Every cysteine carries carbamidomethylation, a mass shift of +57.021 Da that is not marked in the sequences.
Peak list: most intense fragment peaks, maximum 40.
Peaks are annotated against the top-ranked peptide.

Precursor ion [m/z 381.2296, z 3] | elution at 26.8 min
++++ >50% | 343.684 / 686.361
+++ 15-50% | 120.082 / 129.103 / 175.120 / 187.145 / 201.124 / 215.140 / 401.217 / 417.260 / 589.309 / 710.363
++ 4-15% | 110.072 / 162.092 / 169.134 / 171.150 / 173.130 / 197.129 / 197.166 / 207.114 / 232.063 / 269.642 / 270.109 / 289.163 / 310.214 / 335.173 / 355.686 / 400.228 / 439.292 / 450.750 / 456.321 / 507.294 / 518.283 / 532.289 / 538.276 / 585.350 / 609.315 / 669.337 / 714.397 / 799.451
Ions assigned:
175.120,y1+
187.145,internal LT-CO
197.129,internal LT-H2O
215.140,internal LT
270.109,internal PGD
289.163,y2+
335.173,y6-NH3++
343.684,y6++
400.228,y7++
417.260,y3+
439.292,b4-NH3+
450.750,y8++
456.321,b4+
507.294,y9++
532.289,y4+
589.309,y5+
669.337,y6-NH3+
686.361,y6+
799.451,y7+
ID: KLTLPGDKNR
Assignment confidence: near certain, 99%
Mods: none
Elemental formula: C49H88N16O15
Matched intensity: 60%
Bond coverage: 9 of 9
Source protein: Zinc finger C3H1 domain-containing protein (ZFC3H1, O60293)
Protein positions: 307-316
Species: Homo sapiens

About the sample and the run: Sample: Homo sapiens. MS/MS fragmentation: HCD.